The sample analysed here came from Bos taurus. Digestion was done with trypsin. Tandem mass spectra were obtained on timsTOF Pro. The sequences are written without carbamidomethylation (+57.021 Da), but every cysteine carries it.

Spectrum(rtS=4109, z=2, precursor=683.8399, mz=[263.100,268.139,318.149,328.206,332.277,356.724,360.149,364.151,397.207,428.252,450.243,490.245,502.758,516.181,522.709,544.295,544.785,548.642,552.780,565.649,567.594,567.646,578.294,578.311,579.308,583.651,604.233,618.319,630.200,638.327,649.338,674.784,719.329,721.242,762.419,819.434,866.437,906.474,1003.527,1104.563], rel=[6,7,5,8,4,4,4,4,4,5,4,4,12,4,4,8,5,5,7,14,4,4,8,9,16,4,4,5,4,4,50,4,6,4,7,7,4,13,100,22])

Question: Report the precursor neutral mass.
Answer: Result 1365.665 Da; calc: (m/z − 1.00728) × 2.

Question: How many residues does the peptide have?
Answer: It has 13 residues.

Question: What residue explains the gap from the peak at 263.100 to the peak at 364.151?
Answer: Here the gap is 101.051, a match for threonine (T) with its residue mass of 101.048.

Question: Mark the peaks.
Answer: y3 +FQR at 450.24; y5 +GA at 578.31; y6 +A at 649.34; y7 +I at 762.42; y8 +G at 819.43; y9 +S at 906.47; y10 +P at 1003.53; y11 +T at 1104.56; y11++ at 552.78; b2 +DF at 263.10; b3 +T at 364.15

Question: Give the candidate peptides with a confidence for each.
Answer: DFTPSGIAGAFQR
Estimated confidence: 0.99

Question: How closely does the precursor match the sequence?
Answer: Referenced to the computed m/z of 683.8411, the error is -1.8 ppm.

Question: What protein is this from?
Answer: ATP synthase F(0) complex subunit f, mitochondrial (ATP5MF, Q28851), residues 28 to 40; number of other genes with the same peptide: 1.

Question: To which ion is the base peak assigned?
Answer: m/z 1003.527 is y10: the last 10 residues (PSGIAGAFQR), charge 1+.

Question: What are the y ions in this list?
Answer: y3, y5, y6, y7, y8, y9, y10 and y11.